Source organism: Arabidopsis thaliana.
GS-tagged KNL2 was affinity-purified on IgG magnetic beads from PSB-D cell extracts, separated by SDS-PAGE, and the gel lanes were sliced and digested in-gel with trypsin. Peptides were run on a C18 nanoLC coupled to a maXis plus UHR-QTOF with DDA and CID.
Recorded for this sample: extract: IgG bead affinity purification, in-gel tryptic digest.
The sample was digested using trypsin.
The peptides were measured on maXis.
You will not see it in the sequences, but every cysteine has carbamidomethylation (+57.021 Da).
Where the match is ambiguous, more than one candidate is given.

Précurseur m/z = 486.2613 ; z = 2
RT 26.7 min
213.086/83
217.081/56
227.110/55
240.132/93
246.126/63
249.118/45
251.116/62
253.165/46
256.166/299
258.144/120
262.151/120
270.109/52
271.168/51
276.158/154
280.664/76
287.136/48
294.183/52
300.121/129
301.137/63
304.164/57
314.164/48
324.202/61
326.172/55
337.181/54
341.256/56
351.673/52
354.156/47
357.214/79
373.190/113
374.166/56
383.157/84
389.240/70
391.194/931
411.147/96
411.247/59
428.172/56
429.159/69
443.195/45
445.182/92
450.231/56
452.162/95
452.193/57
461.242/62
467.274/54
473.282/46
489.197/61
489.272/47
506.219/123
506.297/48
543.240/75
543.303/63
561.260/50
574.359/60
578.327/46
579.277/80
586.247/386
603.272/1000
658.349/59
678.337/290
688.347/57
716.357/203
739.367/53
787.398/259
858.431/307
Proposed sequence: IAALPDSER
Assignment confidence: 99%
PTMs: none | Elemental formula: C41H70N12O15 | Mass error: -0.3 ppm | Share of listed intensity explained: 57% | Cleavages seen: 7 of 8 | Neutral mass: 970.508 Da | Cleavage: one end was not made by the enzyme
Assigned peaks:
213.086 → internal-PD
217.081 → internal-SE
256.166 → b3
287.136 → y2-NH3
300.121 → internal-PDS
304.164 → y2
326.172 → internal-LPD
373.190 → y3-H2O
374.166 → y3-NH3
391.194 → y3
429.159 → internal-PDSE
489.197 → y4-NH3
506.219 → y4
586.247 → y5-NH3
603.272 → y5
716.357 → y6
787.398 → y7
858.431 → y8